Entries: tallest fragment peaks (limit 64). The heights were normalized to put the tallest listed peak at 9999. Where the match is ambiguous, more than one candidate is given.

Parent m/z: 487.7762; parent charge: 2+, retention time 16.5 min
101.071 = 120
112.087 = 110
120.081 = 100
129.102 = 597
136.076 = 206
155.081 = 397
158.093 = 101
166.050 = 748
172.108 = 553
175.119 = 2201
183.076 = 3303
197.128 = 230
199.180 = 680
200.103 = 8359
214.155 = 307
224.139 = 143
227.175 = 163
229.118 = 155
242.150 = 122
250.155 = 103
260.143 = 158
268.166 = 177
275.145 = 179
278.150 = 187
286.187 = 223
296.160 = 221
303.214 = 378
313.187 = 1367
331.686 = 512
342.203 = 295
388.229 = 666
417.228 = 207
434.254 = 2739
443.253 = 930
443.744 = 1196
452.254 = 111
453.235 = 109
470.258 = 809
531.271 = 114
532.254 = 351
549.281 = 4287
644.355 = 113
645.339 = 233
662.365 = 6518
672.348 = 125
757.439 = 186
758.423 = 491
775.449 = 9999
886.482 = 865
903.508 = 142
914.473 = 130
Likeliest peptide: AQLIDMKR
Assignment confidence: 0.99
PTMs: none | Monoisotopic mass: 973.5379 Da | Error: -0.0 ppm | Share of listed intensity explained: 94% | Cleavages seen: 7 of 7 | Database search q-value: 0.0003 | Protein: Fibrinogen alpha chain (Fga, E9PV24)
Peak labels: 175.12 is y1, 303.21 is y2, 434.25 is y3, 549.28 is y4, 275.15 is y4^2, 662.37 is y5, 331.69 is y5^2, 775.45 is y6, 388.23 is y6^2, 903.51 is y7, 452.25 is y7^2, 200.10 is b2, 313.19 is b3, 158.09 is y1-NH3, 286.19 is y2-NH3, 417.23 is y3-NH3, 531.27 is y4-H2O, 532.25 is y4-NH3, 644.36 is y5-H2O, 645.34 is y5-NH3, 757.44 is y6-H2O, 758.42 is y6-NH3, 886.48 is y7-NH3, 443.25 is y7-H2O^2, 443.74 is y7-NH3^2, 183.08 is b2-NH3, 296.16 is b3-NH3, 172.11 is a2, 199.18 is int. LI-CO, 214.16 is int. QL-CO, 227.18 is int. LI, 229.12 is int. ID, 242.15 is int. QL, 260.14 is int. MK, 342.20 is int. LID, 470.26 is int. QLID, 101.07 is immonium Q, 112.09 is immonium R-NH3

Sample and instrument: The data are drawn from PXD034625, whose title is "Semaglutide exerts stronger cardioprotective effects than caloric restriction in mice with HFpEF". The sample comes from Mus musculus. The peptides result from digestion with trypsin. Note that fragmentation was by HCD.